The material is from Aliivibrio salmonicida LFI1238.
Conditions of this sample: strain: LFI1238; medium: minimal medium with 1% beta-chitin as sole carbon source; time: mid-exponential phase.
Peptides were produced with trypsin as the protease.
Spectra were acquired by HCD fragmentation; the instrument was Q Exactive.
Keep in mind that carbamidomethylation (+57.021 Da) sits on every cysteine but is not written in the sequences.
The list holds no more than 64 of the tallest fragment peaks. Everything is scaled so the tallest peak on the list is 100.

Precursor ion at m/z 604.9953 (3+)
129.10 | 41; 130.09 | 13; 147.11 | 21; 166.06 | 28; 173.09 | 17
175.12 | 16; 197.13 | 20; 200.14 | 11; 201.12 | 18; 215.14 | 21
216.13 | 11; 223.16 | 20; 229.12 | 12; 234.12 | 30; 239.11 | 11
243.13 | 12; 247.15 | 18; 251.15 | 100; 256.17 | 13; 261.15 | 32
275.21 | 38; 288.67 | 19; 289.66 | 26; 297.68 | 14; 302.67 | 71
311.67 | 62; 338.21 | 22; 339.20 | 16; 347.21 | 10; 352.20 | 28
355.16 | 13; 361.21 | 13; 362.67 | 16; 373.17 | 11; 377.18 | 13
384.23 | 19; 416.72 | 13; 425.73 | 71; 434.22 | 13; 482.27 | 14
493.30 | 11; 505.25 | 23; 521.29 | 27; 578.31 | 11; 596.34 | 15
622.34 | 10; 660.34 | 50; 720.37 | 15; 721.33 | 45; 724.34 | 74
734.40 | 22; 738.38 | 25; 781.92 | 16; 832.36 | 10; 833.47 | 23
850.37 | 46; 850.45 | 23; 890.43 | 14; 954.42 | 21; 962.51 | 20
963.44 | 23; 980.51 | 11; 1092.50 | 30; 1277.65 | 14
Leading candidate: LHTAISDLEVESKDKK
Match probability: 0.99
Mods: none
Chemical formula: C78H133N21O28
Mass error: +0.6 ppm
Intensity explained: 28%
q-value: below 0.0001
Species: Aliivibrio salmonicida
Precursor neutral mass: 1811.964 Da
Fragment annotation: 147.11 (y1 +K), 275.21 (y2 +K), 734.40 (y6), 833.47 (y7 +V), 962.51 (y8 +E), 1277.65 (y11 +SDL), 781.92 (y14^2 +TAI), 850.45 (y15^2 +H), 251.15 (b2 +LH), 352.20 (b3 +T), 738.38 (b7), 980.51 (b9 +LE), 129.10 (y1-18), 130.09 (y1-17), 720.37 (b7-18), 223.16 (a2)
Probable co-eluting peptide: RINHTVELEDTACVR/3 at m/z 604.97, with 175.12 (y1), 384.23 (b3), 434.22 (y3), 505.25 (y4), 521.29 (b4), 622.34 (b5), 721.33 (y6), 850.37 (y7), 1092.50 (y9)